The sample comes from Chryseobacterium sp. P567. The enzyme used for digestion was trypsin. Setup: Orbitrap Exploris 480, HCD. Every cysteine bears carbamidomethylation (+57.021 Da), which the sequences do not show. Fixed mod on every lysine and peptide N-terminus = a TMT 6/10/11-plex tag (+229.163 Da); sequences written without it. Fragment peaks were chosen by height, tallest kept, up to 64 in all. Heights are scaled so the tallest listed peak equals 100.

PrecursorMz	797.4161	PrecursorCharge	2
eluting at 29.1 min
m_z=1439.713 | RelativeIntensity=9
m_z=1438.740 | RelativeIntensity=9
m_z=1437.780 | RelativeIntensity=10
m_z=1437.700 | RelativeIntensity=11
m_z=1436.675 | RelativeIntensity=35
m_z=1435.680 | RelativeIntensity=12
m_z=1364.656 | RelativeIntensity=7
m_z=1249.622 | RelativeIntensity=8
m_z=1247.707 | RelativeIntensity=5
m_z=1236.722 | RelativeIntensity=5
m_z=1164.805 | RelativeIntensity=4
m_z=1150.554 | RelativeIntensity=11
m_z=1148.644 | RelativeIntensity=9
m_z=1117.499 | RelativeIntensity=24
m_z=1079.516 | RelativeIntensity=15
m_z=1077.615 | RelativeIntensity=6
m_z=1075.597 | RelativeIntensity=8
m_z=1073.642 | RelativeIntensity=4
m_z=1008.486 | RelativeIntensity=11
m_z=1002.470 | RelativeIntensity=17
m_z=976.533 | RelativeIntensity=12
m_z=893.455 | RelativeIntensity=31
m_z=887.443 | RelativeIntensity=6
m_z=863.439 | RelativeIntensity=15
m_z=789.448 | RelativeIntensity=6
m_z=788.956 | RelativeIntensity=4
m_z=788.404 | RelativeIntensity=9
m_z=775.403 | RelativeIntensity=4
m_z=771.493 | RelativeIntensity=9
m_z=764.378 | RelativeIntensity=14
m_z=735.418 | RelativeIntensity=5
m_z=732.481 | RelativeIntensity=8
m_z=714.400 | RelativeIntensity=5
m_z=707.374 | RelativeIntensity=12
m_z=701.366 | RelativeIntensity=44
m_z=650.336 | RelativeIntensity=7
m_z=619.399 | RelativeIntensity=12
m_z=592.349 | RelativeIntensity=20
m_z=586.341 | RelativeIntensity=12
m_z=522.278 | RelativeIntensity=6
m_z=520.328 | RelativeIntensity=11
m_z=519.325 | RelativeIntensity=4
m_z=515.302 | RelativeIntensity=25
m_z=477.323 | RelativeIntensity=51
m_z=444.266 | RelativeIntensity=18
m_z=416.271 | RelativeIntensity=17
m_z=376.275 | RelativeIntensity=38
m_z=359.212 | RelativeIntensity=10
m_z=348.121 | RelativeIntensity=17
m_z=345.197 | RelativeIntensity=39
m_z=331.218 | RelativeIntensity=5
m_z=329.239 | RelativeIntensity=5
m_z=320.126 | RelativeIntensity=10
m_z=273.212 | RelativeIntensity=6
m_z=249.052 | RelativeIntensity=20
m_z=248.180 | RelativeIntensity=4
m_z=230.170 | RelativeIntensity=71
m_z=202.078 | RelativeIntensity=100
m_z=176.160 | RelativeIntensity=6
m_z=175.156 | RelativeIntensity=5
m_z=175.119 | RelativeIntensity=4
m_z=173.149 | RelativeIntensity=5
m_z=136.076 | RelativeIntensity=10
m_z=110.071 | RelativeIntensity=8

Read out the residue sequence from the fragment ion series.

At charge 2+, a precursor m/z of 797.4161 gives a neutral mass of 1592.818 Da.

From the C-terminus, the y series, with water plus one proton (19.018) as its origin:
y1 376.275: +357.257 = K(+229.16)
y2 477.323: +101.048 = T
y3 592.349: +115.026 = D
y4 707.374: +115.025 = D
y5 893.455: +186.081 = W
y6 1008.486: +115.031 = D
y7 1079.516: +71.030 = A
y8 1150.554: +71.038 = A
y9 1249.622: +99.068 = V
Final y -> MH+: 344.20 = D with the terminal +229.16

Beginning at a proton (1.007), read the b ions from the N-terminus:
b1 345.197: +344.190 = D with the terminal +229.16
b2 444.266: +99.069 = V
b3 515.302: +71.036 = A
b4 586.341: +71.039 = A
b5 701.366: +115.025 = D
b6 887.443: +186.077 = W
b7 1002.470: +115.027 = D
b8 1117.499: +115.029 = D
Last b ion to whole peptide (MH+, less water): 458.32 = a gap, perhaps K(+229.16) + T

The peptide matched here is DVAADWDDTK; its mass is calculated as 1592.809 Da.

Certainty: 0.90
Peak assignments:
- 230.170: tag ion
- 345.197: b1
- 376.275: y1
- 416.271: a2
- 444.266: b2
- 477.323: y2
- 515.302: b3
- 586.341: b4
- 592.349: y3
- 701.366: b5
- 707.374: y4
- 788.404: precursor-H2O^2
- 887.443: b6
- 893.455: y5
- 1002.470: b7
- 1008.486: y6
- 1079.516: y7
- 1117.499: b8
- 1150.554: y8
- 1249.622: y9
Probably mixed in: EYQNVIVGSK, charge 2, m/z 797.96; its peaks: y3 520.328, b2 522.278, y4 619.399, b3 650.336, y5 732.481, b4 764.378, b6 976.533, b7 1075.597